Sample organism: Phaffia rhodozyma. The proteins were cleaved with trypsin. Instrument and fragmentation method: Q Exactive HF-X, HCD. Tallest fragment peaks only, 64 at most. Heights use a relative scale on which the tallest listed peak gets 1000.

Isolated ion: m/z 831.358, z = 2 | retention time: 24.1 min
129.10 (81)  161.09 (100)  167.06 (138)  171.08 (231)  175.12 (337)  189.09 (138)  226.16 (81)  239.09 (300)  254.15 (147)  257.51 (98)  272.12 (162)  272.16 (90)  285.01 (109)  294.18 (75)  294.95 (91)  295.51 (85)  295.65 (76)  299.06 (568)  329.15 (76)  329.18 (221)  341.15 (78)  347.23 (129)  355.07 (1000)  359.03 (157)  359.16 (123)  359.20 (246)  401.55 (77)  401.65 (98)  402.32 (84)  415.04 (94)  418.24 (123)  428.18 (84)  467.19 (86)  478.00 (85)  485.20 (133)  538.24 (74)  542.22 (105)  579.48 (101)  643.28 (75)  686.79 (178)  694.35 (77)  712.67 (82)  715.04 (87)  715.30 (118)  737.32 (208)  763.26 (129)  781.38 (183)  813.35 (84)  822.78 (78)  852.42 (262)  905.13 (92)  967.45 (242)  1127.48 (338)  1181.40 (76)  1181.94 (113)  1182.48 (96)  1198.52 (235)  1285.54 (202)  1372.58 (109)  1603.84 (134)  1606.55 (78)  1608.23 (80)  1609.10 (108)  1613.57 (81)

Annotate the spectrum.
161.09 -> a2, 171.08 -> b2-H2O, 175.12 -> y1, 189.09 -> b2, 272.12 -> b3-H2O, 359.16 -> b4-H2O, 418.24 -> y3, 643.28 -> y11++, 686.79 -> b13++, 694.35 -> y5, 737.32 -> y13++, 781.38 -> y6, 852.42 -> y7, 967.45 -> y8, 1127.48 -> y9, 1198.52 -> y10, 1285.54 -> y11, 1372.58 -> b13

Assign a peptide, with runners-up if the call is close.
STTSSAC[Carbamidomethyl]DASFEKDR
Conf.: 99%
Next best: nothing close

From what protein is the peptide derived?
Diphosphomevalonate decarboxylase (A0A0F7SN57), residues 45 to 59.

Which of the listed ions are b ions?
b2 and b13.

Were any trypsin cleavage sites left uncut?
The missed-cleavage count is 1, with no cut after K13.